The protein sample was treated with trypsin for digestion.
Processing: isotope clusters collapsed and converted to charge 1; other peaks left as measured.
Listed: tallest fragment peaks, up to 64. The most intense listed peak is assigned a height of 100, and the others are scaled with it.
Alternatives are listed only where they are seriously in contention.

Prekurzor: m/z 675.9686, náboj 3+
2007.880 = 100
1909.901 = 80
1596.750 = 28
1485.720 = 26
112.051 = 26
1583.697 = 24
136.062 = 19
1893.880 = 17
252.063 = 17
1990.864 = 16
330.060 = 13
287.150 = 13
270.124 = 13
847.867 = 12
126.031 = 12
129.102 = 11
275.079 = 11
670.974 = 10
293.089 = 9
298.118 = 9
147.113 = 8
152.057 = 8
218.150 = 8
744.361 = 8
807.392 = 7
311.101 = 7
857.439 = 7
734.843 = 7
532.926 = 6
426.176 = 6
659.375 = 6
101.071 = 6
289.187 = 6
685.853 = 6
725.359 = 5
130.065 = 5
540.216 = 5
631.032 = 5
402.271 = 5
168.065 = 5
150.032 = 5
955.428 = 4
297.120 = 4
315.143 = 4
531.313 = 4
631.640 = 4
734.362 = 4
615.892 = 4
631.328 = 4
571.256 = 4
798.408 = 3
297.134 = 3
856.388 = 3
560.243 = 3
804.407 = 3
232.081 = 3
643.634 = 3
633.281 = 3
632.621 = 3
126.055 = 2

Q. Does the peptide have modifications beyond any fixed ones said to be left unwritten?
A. Yes, specifically phosphorylation on S9.

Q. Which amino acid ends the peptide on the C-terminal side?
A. Residue: lysine (K).

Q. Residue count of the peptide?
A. 16 residues long.

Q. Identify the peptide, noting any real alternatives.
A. QWQDEKQQS[Phospho]EQELAAK - very strong, 99%

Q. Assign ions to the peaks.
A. 147.113 [y1+] | 218.150 [y2+] | 289.187 [y3+] | 402.271 [y4+] | 531.313 [y5+] | 659.375 [y6+] | 955.428 [y8+] | 734.843 [y12++] | 1583.697 [y13+] | 856.388 [y14++] | 571.256 [y14+++] | 633.281 [y15+++] | 315.143 [b2+] | 129.102 [y1-H2O+] | 857.439 [y8-H3PO4+] | 685.853 [y12-H3PO4++] | 1485.720 [y13-H3PO4+] | 807.392 [y14-H3PO4++] | 847.867 [y14-NH3++] | 297.134 [b2-H2O+] | 298.118 [b2-NH3+] | 426.176 [b3-NH3+] | 540.216 [b4-H2O+] | 101.071 [a1+] | 287.150 [a2+]